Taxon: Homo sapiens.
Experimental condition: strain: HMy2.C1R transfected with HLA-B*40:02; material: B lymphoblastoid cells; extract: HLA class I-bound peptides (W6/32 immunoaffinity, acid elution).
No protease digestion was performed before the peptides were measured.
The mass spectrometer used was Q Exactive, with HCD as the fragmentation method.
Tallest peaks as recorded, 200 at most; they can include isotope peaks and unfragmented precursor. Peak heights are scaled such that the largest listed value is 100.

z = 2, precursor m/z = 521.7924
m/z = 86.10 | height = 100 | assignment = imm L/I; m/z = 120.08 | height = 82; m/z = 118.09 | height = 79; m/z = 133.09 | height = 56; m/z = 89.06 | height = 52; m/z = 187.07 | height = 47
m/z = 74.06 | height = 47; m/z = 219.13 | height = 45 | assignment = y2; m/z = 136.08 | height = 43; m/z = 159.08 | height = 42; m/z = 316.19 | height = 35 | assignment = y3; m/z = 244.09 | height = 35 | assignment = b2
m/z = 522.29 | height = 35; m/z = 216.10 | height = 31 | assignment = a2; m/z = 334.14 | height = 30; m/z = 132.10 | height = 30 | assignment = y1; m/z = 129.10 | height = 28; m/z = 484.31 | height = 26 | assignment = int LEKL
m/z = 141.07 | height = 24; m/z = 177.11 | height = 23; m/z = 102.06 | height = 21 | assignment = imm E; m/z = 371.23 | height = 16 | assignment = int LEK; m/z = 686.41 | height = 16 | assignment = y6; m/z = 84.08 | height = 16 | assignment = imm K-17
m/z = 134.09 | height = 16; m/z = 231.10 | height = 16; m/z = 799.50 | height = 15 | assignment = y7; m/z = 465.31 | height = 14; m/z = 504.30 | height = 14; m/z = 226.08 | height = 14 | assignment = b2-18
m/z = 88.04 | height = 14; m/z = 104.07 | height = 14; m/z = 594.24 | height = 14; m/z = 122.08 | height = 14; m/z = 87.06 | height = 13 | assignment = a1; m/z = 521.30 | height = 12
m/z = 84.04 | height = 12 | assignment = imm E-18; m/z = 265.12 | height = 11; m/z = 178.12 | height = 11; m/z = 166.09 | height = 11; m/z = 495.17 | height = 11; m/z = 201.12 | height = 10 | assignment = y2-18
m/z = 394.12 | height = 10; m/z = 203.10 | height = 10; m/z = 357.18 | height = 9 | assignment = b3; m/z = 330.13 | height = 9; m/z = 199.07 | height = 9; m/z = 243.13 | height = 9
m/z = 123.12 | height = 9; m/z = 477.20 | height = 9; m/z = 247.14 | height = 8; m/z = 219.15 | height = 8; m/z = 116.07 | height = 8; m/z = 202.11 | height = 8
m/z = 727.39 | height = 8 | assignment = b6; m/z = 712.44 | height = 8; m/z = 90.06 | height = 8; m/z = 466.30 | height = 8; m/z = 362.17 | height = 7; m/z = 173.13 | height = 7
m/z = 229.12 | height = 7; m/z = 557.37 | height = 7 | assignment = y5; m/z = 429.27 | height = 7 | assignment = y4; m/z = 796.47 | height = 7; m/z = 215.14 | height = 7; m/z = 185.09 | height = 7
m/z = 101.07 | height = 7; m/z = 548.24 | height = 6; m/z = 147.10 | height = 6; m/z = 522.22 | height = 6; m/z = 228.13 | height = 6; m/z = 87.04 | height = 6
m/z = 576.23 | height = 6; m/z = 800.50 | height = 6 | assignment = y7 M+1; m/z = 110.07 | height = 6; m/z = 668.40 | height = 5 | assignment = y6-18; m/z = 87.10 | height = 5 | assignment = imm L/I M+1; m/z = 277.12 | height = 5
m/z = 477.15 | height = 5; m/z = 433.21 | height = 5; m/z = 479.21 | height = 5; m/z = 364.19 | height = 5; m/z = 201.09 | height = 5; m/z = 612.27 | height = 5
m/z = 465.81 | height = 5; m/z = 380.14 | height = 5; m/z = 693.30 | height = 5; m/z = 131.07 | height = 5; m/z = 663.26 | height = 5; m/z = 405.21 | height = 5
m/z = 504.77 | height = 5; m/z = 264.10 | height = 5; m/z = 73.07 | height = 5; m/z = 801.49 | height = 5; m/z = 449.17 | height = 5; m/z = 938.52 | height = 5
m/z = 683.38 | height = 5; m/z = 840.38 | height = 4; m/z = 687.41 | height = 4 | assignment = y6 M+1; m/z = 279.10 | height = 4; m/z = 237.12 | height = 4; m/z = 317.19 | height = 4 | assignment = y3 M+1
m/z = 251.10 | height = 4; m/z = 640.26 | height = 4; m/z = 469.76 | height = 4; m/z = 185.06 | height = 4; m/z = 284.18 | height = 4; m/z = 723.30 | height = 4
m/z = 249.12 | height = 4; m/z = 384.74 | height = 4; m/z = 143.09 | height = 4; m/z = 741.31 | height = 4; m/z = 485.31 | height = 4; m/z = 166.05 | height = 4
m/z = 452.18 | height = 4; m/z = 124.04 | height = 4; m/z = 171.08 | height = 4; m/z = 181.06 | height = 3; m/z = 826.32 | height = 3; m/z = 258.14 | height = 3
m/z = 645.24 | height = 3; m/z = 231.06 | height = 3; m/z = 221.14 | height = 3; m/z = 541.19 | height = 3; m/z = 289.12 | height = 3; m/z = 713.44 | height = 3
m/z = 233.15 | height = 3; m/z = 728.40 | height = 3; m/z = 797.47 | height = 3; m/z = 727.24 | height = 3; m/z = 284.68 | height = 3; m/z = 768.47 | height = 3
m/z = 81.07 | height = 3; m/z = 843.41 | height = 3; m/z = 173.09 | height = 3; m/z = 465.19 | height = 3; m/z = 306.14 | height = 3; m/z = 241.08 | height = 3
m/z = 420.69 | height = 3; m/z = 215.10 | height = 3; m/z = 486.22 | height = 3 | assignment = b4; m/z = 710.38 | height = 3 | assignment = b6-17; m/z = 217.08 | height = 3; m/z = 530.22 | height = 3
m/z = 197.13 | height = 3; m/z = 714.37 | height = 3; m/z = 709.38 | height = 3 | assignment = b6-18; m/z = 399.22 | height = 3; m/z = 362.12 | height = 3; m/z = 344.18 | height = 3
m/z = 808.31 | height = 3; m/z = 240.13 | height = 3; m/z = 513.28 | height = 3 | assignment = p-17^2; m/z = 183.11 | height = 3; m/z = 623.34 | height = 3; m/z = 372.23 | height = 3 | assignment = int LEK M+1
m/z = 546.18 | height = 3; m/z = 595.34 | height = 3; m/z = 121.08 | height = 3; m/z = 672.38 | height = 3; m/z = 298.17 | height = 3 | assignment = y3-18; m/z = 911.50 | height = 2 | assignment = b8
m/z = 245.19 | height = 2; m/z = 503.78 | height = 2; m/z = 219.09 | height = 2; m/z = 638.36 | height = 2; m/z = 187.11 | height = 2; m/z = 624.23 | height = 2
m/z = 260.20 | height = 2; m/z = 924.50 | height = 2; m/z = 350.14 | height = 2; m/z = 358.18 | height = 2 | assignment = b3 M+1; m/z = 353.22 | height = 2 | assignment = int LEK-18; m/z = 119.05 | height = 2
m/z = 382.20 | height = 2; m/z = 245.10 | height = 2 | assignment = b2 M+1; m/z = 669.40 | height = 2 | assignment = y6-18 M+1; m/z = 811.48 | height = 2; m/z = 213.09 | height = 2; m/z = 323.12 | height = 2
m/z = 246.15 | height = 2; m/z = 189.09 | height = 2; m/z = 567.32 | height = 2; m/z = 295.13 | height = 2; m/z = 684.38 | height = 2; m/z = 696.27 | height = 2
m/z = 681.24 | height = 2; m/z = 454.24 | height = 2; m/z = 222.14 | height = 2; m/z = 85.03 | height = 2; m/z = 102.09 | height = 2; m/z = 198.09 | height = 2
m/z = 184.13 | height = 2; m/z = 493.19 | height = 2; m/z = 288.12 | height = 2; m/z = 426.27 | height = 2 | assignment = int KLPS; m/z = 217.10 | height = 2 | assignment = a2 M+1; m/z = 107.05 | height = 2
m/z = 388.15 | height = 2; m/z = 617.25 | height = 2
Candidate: NELEKLPSL (99%)
PTMs: none
Molecular formula: C46H79N11O16
Precursor mass error: -0.4 ppm
Intensity explained: 28%
Protein: Tubulin-specific chaperone E (TBCE, Q15813)
Location: 326-334
Neutral mass: 1041.570 Da
Order not fixed by the main ion series: N1-E2